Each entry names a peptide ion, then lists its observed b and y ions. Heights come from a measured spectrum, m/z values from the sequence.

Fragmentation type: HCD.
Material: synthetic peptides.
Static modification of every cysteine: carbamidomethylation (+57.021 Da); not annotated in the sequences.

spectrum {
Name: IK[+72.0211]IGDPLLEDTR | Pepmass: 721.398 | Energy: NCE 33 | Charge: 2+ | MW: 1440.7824
m/z, intensity, Annotation
175.119, 0.04, y1
276.167, 0.30, y2
314.207, 0.54, b2
391.194, 0.04, y3
422.232, 0.01, y7(2+)
427.292, 0.05, b3
484.313, 0.01, b4
520.236, 0.04, y4
599.340, 0.01, b5
633.320, 0.04, y5
664.856, 0.01, y11(2+)
696.393, 0.01, b6
746.404, 0.02, y6
809.477, 0.01, b7
843.457, 1.00, y7
922.561, 0.01, b8
958.484, 0.07, y8
1015.505, 0.46, y9
1128.589, 0.64, y10
1328.706, 0.03, y11
}

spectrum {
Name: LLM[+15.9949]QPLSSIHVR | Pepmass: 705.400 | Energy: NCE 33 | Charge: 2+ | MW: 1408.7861
m/z, intensity, Annotation
175.119, 0.60, y1
227.175, 0.13, b2
374.211, 0.10, b3
411.246, 0.11, y3
592.316, 0.04, y10(2+)
611.362, 0.07, y5
698.394, 0.14, y6
811.478, 0.06, y7
908.531, 1.00, y8
1036.590, 0.28, y9
1183.625, 0.07, y10
}

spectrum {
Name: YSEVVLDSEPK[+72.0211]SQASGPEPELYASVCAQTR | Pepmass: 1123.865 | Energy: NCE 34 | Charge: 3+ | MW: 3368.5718
m/z, intensity, Annotation
175.119, 1.00, y1
251.103, 0.49, b2
276.167, 0.31, y2
380.145, 0.72, b3
404.225, 0.50, y3
475.262, 0.45, y4
479.214, 0.80, b4
578.282, 0.51, b5
635.293, 0.51, y5
893.425, 0.90, b8
1677.790, 0.81, y15
}

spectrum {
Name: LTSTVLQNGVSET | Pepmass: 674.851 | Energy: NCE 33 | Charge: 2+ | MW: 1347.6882
m/z, intensity, Annotation
120.066, 0.51, y1
215.139, 1.00, b2
249.108, 0.14, y2
302.171, 0.49, b3
336.140, 0.32, y3
403.219, 0.17, b4
502.287, 0.41, b5
606.273, 0.15, y6
615.371, 0.15, b6
734.332, 0.15, y7
743.430, 0.08, b7
847.416, 0.11, y8
1013.563, 0.07, b10
}

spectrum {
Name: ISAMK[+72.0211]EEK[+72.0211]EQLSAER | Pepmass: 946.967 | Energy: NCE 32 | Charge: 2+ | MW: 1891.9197
m/z, intensity, Annotation
175.119, 0.46, y1
201.123, 0.21, b2
272.160, 0.44, b3
304.162, 0.27, y2
375.199, 0.59, y3
403.201, 0.31, b4
431.205, 0.09, b7(2+)
462.231, 0.81, y4
575.315, 0.44, y5
603.317, 0.13, b5
703.373, 0.55, y6
732.360, 0.03, b6
745.870, 0.08, y11(2+)
795.390, 0.02, b13(2+)
811.391, 0.02, y12(2+)
832.416, 0.48, y7
861.402, 0.03, b7
890.425, 0.05, y14(2+)
1032.532, 0.38, y8
1061.518, 0.02, b8
1161.575, 0.76, y9
1190.561, 0.05, b9
1290.617, 1.00, y10
1318.620, 0.03, b10
1431.704, 0.01, b11
1490.733, 0.32, y11
1621.774, 0.04, y12
1692.811, 0.07, y13
1779.843, 0.03, y14
}

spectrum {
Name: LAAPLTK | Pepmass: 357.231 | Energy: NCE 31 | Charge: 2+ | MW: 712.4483
m/z, intensity, Annotation
147.113, 0.36, y1
185.128, 0.51, b2
229.652, 0.05, y4(2+)
248.160, 0.27, y2
256.166, 0.08, b3
265.171, 0.02, y5(2+)
353.218, 0.03, b4
361.245, 0.06, y3
458.297, 0.59, y4
466.302, 0.01, b5
529.334, 0.72, y5
600.372, 1.00, y6
}

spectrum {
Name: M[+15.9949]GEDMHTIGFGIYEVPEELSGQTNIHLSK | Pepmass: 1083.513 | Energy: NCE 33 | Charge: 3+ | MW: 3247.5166
m/z, intensity, Annotation
147.113, 0.15, y1
234.145, 0.18, y2
347.229, 0.16, y3
484.288, 0.38, y4
494.697, 0.08, b9(2+)
596.742, 0.41, b11(2+)
653.284, 0.19, b12(2+)
711.415, 0.14, y6
717.233, 0.15, b6
776.902, 0.37, y14(2+)
812.462, 0.14, y7
818.281, 0.16, b7
931.365, 0.28, b8
988.386, 0.11, b9
997.543, 0.38, y9
1084.575, 0.84, y10
1135.455, 0.21, b10
1192.476, 0.57, b11
1197.659, 0.30, y11
1305.560, 0.51, b12
1326.701, 0.24, y12
1455.744, 0.17, y13
1468.624, 0.11, b13
1552.797, 1.00, y14
1597.666, 0.23, b14
}

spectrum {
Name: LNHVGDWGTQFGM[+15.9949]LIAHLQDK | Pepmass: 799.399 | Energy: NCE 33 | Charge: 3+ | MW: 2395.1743
m/z, intensity, Annotation
147.113, 0.36, y1
228.134, 0.19, b2
262.140, 0.28, y2
320.674, 0.08, y5(2+)
356.193, 0.09, y6(2+)
365.193, 1.00, b3
390.198, 0.28, y3
440.209, 0.05, b8(2+)
464.262, 0.34, b4
469.277, 0.06, y8(2+)
503.282, 0.48, y4
571.305, 0.07, y10(2+)
636.310, 0.21, b6
640.341, 0.61, y5
644.840, 0.07, y11(2+)
656.807, 0.08, b12(2+)
711.378, 0.95, y6
787.903, 0.09, y14(2+)
822.389, 0.22, b7
824.462, 0.65, y7
879.411, 0.18, b8
937.547, 0.40, y8
938.457, 0.06, y16(2+)
966.967, 0.14, y17(2+)
980.458, 0.16, b9
1016.501, 0.09, y18(2+)
1084.582, 0.17, y9
1108.517, 0.23, b10
1141.603, 0.45, y10
1255.585, 0.09, b11
1288.672, 0.29, y11
}

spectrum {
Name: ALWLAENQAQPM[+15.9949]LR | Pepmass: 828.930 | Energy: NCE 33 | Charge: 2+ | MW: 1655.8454
m/z, intensity, Annotation
175.119, 0.43, y1
185.128, 0.25, b2
288.203, 0.09, y2
371.208, 0.72, b3
484.292, 0.18, b4
532.291, 1.00, y4
555.329, 0.10, b5
660.350, 0.30, y5
684.372, 0.03, b6
731.387, 0.34, y6
798.414, 0.05, b7
859.445, 0.16, y7
926.473, 0.10, b8
973.488, 0.28, y8
997.510, 0.06, b9
1102.531, 0.34, y9
1173.568, 0.49, y10
1286.652, 0.22, y11
}